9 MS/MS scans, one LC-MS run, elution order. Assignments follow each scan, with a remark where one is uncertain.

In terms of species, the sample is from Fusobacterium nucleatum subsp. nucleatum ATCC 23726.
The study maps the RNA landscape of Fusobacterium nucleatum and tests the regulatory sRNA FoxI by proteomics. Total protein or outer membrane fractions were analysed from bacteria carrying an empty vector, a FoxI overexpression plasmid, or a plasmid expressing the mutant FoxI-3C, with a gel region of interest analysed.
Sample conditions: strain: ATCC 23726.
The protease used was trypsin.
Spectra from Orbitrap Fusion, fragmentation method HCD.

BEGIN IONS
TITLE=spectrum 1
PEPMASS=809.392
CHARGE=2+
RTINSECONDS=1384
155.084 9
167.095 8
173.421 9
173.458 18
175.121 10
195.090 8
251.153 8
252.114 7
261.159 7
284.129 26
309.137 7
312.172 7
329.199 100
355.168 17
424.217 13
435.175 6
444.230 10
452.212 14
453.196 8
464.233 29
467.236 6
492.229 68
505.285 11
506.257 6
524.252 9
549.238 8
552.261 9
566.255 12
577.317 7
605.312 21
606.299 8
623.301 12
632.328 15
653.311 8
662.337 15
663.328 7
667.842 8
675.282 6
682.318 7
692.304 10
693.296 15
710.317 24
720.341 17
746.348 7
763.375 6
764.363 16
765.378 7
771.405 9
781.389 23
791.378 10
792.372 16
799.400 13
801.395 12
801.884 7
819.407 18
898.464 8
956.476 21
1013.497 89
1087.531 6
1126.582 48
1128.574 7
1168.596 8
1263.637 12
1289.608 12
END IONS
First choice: [+26.0157]-AGEAHLGHVFEDGPR
Certainty: 90%
Identified fragments:
mz,ion
329.199,y3
1013.497,y9
492.229,b5
1126.582,y10
464.233,a5
284.129,b3
781.389,b8-H2O
605.312,b6
956.476,y8
819.407,y7
720.341,y6
355.168,b4
662.337,b7
632.328,y11^2
799.400,b8
1289.608,b12
1263.637,y11
801.395,y7-H2O
175.121,y1
444.230,y4
155.084,b2
771.405,a8
251.153,internal-HL
667.842,y12^2
195.090,internal-GH
898.464,b9
167.095,internal-GH-CO
577.317,a6
312.172,y3-NH3

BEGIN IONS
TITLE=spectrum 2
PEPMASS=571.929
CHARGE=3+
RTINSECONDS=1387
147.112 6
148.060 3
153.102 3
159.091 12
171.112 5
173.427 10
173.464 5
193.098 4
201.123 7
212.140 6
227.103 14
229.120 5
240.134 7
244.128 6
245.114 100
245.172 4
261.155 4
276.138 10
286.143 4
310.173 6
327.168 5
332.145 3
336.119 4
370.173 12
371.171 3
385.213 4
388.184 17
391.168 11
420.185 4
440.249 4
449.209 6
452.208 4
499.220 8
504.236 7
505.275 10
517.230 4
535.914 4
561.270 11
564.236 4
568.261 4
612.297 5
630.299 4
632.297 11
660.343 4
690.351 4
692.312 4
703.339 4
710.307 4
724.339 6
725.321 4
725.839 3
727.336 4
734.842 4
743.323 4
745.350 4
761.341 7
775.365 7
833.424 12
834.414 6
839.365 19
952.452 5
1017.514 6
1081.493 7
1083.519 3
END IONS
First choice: M[+15.9949]KDLGYDLEKN[+0.9840]GSPE via the M+1 peak
Certainty: 90%
Identified fragments:
mz,ion
245.114,y2
839.365,b7
388.184,internal-KN[+0.9840]GS
227.103,y2-H2O
561.270,b5
391.168,b3
632.297,y6
276.138,b2
775.365,b7-CH4SO
201.123,internal-DL-CO
1081.493,b9
761.341,y7
724.339,b6
449.209,internal-DLGY
212.140,b2-CH4SO
952.452,b8
327.168,b3-CH4SO
229.120,internal-DL
171.112,internal-LG
734.842,b13^2
420.185,b7^2
440.249,b4-CH4SO
336.119,internal-GYD
660.343,b6-CH4SO
710.307,y13-H2O^2
743.323,y7-H2O
286.143,internal-DLG
148.060,y1
725.839,b13-H2O^2
332.145,y3

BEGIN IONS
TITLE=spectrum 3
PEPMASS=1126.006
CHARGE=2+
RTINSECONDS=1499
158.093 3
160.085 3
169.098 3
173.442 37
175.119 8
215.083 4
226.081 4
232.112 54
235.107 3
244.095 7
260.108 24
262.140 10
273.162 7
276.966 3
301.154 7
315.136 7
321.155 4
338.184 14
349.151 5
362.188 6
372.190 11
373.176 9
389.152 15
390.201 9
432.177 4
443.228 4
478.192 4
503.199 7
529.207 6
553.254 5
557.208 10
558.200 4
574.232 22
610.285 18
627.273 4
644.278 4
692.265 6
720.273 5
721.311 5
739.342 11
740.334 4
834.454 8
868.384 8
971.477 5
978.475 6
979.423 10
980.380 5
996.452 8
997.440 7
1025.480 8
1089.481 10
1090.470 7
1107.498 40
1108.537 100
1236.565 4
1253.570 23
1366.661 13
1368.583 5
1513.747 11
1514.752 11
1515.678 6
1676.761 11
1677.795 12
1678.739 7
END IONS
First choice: C[+57.0215]VENAYFIKEQEEGYQDK via the M+1 peak
Certainty: 99%
Identified fragments:
mz,ion
1108.537,b9-NH3
232.112,a2
260.108,b2
1253.570,y10
574.232,b5
610.285,y5
389.152,b3
1366.661,y11
739.342,y6
372.190,y3-H2O
1514.752,y12 iso1
1676.761,y13
1513.747,y12
557.208,b5-NH3
979.423,b8-H2O
262.140,y2
390.201,y3
373.176,y3-NH3
996.452,y8
868.384,y7
244.095,internal-EN
503.199,b4
997.440,b8
553.254,y4
720.273,b6-NH3
349.151,internal-NAY
721.311,y6-H2O
1236.565,b10-H2O
235.107,internal-AY

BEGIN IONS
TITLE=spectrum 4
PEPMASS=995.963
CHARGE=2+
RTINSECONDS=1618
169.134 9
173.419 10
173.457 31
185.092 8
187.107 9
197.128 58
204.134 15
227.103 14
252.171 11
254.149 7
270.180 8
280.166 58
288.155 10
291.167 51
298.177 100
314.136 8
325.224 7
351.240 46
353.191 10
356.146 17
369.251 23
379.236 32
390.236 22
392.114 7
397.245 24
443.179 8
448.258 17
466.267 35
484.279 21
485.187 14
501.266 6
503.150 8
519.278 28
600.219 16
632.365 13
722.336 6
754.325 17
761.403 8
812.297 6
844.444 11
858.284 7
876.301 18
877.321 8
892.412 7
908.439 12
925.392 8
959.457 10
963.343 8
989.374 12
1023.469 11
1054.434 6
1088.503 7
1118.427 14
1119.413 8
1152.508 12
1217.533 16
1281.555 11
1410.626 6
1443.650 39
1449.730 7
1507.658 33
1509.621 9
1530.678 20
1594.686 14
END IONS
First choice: [+26.0157]-IGTVSPEEEDM[+15.9949]EIEVSGK
Certainty: 90%
Identified fragments:
mz,ion
298.177,b3
197.128,b2
280.166,b3-H2O
291.167,y3
1443.650,y13-CH4SO
466.267,b5-H2O
1507.658,y13
379.236,b4-H2O
519.278,y5
397.245,b4
369.251,a4
390.236,y4
484.279,b5
1530.678,y14-CH4SO
356.146,internal-PEE
754.325,y13^2
600.219,internal-PEEED
204.134,y2
1594.686,y14
227.103,internal-PE
485.187,internal-PEEE
632.365,y6
908.439,y8
1152.508,y10
1023.469,y9
1281.555,y11
844.444,y8-CH4SO
288.155,internal-TVS
169.134,a2
187.107,y2-NH3
185.092,internal-SP
270.180,a3
761.403,y7
314.136,internal-SPE
443.179,internal-SPEE
392.114,internal-EDM[+15.9949]
501.266,y5-H2O

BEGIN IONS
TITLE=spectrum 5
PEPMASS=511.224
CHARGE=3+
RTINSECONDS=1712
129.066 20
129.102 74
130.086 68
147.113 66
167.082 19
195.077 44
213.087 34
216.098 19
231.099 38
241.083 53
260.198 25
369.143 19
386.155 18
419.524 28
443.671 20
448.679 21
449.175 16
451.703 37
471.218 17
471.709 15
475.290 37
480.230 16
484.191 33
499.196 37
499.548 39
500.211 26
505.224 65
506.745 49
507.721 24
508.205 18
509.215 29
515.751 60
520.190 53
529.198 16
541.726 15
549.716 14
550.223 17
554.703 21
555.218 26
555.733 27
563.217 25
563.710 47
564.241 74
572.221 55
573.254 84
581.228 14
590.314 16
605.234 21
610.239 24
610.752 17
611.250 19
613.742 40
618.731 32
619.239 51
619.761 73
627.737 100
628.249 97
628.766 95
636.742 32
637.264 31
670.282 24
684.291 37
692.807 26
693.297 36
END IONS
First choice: EEQDAFALDSQLK plus a calcium ion in place of two protons (+37.947 Da), site not determined
Certainty: 90%
Identified fragments:
mz,ion
628.766,y11-NH3^2
573.254,y10^2
129.102,y1-H2O
130.086,y1-NH3
147.113,y1
505.224,p-H2O^3
515.751,y9^2
241.083,b2-H2O
506.745,y9-H2O^2
231.099,a2
475.290,y4
693.297,y12-NH3^2
692.807,y12-H2O^2
260.198,y2
369.143,b3-H2O
471.218,y8-H2O^2
480.230,y8^2
471.709,y8-NH3^2

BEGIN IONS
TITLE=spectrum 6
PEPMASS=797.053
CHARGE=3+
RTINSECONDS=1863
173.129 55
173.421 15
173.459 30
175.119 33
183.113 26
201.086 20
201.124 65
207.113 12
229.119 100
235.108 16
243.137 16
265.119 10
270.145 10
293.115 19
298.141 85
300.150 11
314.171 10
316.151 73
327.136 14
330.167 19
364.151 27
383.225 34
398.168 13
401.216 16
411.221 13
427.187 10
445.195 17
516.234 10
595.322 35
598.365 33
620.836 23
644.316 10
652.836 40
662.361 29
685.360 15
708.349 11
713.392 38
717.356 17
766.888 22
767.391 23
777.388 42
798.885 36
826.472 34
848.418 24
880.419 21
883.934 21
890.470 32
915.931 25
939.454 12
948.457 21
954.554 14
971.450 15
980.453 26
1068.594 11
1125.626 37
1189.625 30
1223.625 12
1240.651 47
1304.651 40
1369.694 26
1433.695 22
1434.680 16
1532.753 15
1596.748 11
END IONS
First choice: LDSIEAYYEN[+0.9840]GNKIDM[+15.9949]NLLR via the M+1 peak
Certainty: 85%
Close rivals: something unlisted, probability 15%
Identified fragments:
mz,ion
229.119,b2
298.141,b3-H2O
316.151,b3
201.124,a2
1240.651,y11-CH4SO
777.388,y6
1304.651,y11
652.836,y11^2
713.392,y6-CH4SO
1125.626,y10-CH4SO
798.885,y13^2
595.322,y10^2
826.472,y7-CH4SO
175.119,y1
598.365,y5-CH4SO
890.470,y7
1189.625,y10
662.361,y5
364.151,internal-EAY
980.453,y16^2
1369.694,y12-CH4SO
915.931,y15^2
848.418,y14-CH4SO^2
620.836,y11-CH4SO^2
767.391,y13-CH4SO^2 iso1
766.888,y13-CH4SO^2
1433.695,y12
948.457,y16-CH4SO^2
880.419,y14^2
883.934,y15-CH4SO^2
201.086,internal-EA
330.167,internal-SIE
717.356,y12^2
235.108,internal-AY
1532.753,y13-CH4SO
971.450,y16-H2O^2
411.221,b4-H2O
398.168,internal-AYY
207.113,internal-AY-CO
1596.748,y13
708.349,y12-H2O^2
644.316,y11-NH3^2
314.171,internal-IEA

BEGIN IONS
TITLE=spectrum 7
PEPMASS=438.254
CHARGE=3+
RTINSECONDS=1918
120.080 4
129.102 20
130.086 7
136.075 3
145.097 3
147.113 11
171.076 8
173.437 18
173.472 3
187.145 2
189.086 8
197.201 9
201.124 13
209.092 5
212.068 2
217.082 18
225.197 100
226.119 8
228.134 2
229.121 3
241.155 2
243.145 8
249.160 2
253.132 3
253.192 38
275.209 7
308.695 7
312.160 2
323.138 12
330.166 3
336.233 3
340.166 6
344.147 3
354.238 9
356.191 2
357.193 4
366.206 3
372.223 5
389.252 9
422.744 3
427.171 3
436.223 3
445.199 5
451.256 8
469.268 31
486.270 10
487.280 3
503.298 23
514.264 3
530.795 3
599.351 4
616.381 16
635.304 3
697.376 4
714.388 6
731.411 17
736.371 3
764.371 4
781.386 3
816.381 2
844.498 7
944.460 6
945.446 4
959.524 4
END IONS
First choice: [+26.0157]-IITDLDLNNKK
Certainty: 45%
Close rivals: [+26.0157]-LITDLDLNNKK, probability 45%
Identified fragments, assuming the first:
mz,ion
225.197,a2
253.192,b2
469.268,b4
503.298,y4
129.102,y1-H2O
217.082,internal-TD
731.411,y6
616.381,y5
201.124,internal-DL-CO
147.113,y1
486.270,y4-NH3
389.252,y3
354.238,b3
189.086,internal-TD-CO
243.145,internal-NK
451.256,b4-H2O
844.498,y7
275.209,y2
130.086,y1-NH3
308.695,y5^2
714.388,y6-NH3
372.223,y3-NH3
959.524,y8
599.351,y5-NH3
697.376,b6
422.744,y7^2
229.121,internal-DL
530.795,y9^2
366.206,y6^2
330.166,internal-ITD
344.147,internal-DLD
336.233,b3-H2O
228.134,internal-LN

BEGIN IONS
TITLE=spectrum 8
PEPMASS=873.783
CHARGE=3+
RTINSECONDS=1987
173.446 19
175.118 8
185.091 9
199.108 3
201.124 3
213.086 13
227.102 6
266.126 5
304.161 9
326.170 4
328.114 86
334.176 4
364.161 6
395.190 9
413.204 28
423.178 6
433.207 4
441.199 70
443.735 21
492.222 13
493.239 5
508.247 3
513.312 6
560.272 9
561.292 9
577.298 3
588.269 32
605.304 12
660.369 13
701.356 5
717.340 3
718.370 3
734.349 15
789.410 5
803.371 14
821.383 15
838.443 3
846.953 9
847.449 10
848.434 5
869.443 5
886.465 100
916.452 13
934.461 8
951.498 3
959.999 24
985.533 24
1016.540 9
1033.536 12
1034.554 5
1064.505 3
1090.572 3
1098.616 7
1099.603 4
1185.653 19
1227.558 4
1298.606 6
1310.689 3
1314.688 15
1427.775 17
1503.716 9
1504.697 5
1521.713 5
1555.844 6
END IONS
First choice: [+26.0157]-ADDLFIPEHQLESIVPEVKEER
Certainty: 45%
Close rivals: [+26.0157]-ADDLFLPEHQLESIVPEVKEER, probability 45%
Identified fragments, assuming the first:
mz,ion
886.465,y7
328.114,b3
441.199,b4
588.269,b5
413.204,a4
959.999,y16^2
985.533,y8
443.735,y7^2
1185.653,y10
1427.775,y12
1314.688,y11
734.349,internal-PEHQLE
660.369,y5
213.086,b2
492.222,internal-PEHQ
605.304,internal-PEHQL
847.449,y14^2 iso1
185.091,a2
304.161,y2
1016.540,y17^2
560.272,a5
1503.716,b13-H2O
846.953,y14^2
175.118,y1
1098.616,y9
227.102,internal-PE
364.161,internal-PEH
1555.844,y13
789.410,y6
1521.713,b13
869.443,y7-NH3
266.126,internal-HQ
1504.697,b13-NH3
701.356,b6
326.170,internal-VPE
433.207,y3
1064.505,b9
199.108,internal-PE-CO
838.443,y14-NH3^2
201.124,internal-SI

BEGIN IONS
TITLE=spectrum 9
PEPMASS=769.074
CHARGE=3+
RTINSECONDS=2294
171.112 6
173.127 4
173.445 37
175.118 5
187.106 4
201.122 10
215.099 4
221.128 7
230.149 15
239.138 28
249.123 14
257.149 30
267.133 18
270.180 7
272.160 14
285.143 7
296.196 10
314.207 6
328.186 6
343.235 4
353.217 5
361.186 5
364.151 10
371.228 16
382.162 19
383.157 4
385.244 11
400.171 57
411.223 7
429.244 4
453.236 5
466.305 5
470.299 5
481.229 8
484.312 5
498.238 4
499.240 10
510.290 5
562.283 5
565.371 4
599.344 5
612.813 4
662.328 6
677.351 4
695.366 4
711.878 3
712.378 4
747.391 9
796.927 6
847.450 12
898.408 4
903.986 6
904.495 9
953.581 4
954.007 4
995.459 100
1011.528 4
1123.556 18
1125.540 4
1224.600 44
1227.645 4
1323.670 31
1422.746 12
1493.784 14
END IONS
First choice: [+42.0106]-ELDVLTVAVVTKPFNFEGER
Certainty: 60%
Close rivals: something unlisted, probability 40%
Identified fragments:
mz,ion
995.459,y8
400.171,b3
1224.600,y10
1323.670,y11
257.149,a2
382.162,b3-H2O
1123.556,y9
267.133,b2-H2O
371.228,internal-TVAV
230.149,internal-TK
272.160,internal-TVA
1493.784,y13
847.450,y15^2
1422.746,y12
385.244,internal-LTVA
201.122,internal-TV
499.240,b4
296.196,internal-VLT-H2O
904.495,y16^2 iso1
747.391,y13^2
481.229,b4-H2O
270.180,internal-VAV
285.143,b2
314.207,internal-VLT
903.986,y16^2
171.112,internal-VA
796.927,y14^2
662.328,y11^2
328.186,internal-LDV
175.118,y1
361.186,y3
562.283,y9^2
712.378,y12^2 iso1
898.408,y7
173.127,internal-TV-CO
695.366,b6-H2O
498.238,y8^2
612.813,y10^2
711.878,y12^2